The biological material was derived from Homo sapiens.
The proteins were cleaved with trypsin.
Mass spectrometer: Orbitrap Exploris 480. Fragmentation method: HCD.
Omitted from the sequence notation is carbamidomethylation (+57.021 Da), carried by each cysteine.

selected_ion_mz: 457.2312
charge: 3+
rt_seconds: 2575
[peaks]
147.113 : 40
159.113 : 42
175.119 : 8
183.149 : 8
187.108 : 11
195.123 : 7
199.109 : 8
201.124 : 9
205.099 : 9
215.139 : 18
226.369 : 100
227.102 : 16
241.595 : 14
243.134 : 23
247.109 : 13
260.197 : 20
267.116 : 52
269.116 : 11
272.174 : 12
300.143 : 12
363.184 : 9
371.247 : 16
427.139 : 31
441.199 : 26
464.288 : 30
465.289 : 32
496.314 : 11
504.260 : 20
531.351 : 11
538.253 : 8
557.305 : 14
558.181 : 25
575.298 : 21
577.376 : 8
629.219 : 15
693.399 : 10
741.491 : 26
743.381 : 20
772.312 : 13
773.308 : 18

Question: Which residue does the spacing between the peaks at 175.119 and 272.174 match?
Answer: The distance between the peaks is 97.055, which fits the residue mass of proline (P), 97.053.

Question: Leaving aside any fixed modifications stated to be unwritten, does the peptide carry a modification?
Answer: No reportable modification.

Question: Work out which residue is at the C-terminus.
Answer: Arginine [R].

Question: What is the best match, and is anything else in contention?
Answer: SVPEVDPAATMPR (99%)

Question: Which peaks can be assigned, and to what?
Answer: a2 at 159.113 | y1 at 175.119 | b2 at 187.108 | y2 at 272.174 | y4 at 504.260 | y5 at 575.298 | y7 at 743.381
Likely co-fragmented peptide: HECMAPLTALVK [z=3] - y1 at 147.113 | b3 at 427.139 | y5 at 531.351 | b4 at 558.181 | b5 at 629.219 | y7 at 741.491